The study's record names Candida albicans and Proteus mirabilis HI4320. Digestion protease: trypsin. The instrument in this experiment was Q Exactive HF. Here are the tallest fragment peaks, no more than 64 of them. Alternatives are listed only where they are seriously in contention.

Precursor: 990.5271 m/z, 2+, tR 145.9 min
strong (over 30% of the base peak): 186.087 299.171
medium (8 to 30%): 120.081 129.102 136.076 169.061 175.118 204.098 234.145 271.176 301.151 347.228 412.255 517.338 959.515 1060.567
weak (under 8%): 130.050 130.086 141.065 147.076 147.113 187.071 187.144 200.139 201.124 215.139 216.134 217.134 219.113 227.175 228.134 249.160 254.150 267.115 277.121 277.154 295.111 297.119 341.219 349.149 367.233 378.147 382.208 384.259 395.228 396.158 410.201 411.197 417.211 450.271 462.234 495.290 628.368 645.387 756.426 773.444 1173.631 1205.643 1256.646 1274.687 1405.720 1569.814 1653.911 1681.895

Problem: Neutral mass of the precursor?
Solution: 1979.040 Da [(m/z − 1.00728) × 2].

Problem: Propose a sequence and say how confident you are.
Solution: ANIIYMTLTGEQQGLISK (0.99)

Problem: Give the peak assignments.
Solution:
m/z 147.11: y1
m/z 234.15: y2
m/z 347.23: y3
m/z 517.34: y5
m/z 645.39: y6
m/z 773.44: y7
m/z 959.52: y9
m/z 1060.57: y10
m/z 1173.63: y11
m/z 1274.69: y12
m/z 1405.72: y13
m/z 1681.90: y15
m/z 186.09: b2
m/z 299.17: b3
m/z 412.26: b4
m/z 129.10: y1-H2O
m/z 130.09: y1-NH3
m/z 216.13: y2-H2O
m/z 628.37: y6-NH3
m/z 756.43: y7-NH3
m/z 169.06: b2-NH3
m/z 395.23: b4-NH3
m/z 271.18: a3
m/z 384.26: a4
m/z 187.07: int. GE
m/z 187.14: int. TL-CO
m/z 200.14: int. NI-CO
m/z 201.12: int. IS
m/z 215.14: int. TL
m/z 227.18: int. II
m/z 228.13: int. NI
m/z 249.16: int. IY-CO
m/z 267.12: int. YM-CO
m/z 277.15: int. IY
m/z 295.11: int. YM
m/z 341.22: int. NII
m/z 378.15: int. YMT-H2O
m/z 396.16: int. YMT
m/z 136.08: Y immonium

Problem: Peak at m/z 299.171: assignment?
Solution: The annotation at m/z 299.171 is b3, which stands for the first 3 residues (ANI), charge 1+.

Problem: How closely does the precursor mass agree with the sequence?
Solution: By calculation the m/z is 990.5272, which means an error of -0.1 ppm.

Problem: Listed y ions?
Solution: y1, y2, y3, y5, y6, y7, y9, y10, y11, y12, y13 and y15.